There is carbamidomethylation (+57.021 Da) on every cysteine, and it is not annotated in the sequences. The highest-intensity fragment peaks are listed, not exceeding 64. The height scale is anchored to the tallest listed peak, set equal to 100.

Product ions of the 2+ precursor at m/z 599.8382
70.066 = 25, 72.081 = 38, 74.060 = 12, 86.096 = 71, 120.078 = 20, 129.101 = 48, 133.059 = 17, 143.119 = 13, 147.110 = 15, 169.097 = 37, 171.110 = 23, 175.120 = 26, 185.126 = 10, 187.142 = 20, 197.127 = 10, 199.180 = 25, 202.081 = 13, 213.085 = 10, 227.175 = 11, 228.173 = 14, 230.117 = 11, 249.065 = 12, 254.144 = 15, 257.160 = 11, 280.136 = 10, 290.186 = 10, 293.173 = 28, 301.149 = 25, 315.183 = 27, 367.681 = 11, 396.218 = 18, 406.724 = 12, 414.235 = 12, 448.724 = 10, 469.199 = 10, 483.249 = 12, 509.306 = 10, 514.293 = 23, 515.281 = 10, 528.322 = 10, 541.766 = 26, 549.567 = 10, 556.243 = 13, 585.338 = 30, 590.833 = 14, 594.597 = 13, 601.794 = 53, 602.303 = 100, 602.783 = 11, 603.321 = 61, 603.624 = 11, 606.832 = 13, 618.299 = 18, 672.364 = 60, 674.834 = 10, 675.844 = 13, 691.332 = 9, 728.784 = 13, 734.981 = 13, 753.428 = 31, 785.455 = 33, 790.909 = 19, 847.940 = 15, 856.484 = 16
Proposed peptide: LGTAAISAPELR
Confidence: secure
Alternatives: none in contention
Mods: none | Precursor mass error: -8.2 ppm | Share of listed intensity explained: 30% | Backbone bonds with an ion: 7 of 11 | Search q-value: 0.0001 | Organism: Pseudomonas taiwanensis | Measured neutral mass: 1197.662 Da
Fragment matches:
  86.096 Imm-L/I
  672.364 y6+
  785.455 y7+
  585.338 y5+
  175.120 y1+
  70.066 Imm-P
  301.149 internal GTAA
  514.293 y4+
  171.110 b2+
  396.218 b5-H2O+
  856.484 y8+
  590.833 prec-H2O++
  143.119 a2+
  74.060 Imm-T
  414.235 b5+
  509.306 b6-H2O+

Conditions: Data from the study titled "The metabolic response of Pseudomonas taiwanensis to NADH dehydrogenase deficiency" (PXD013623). The biological material was derived from Pseudomonas taiwanensis. Enzymatic digestion was performed using trypsin. Note that the instrument was 6550 iFunnel Q-TOF LC/MS.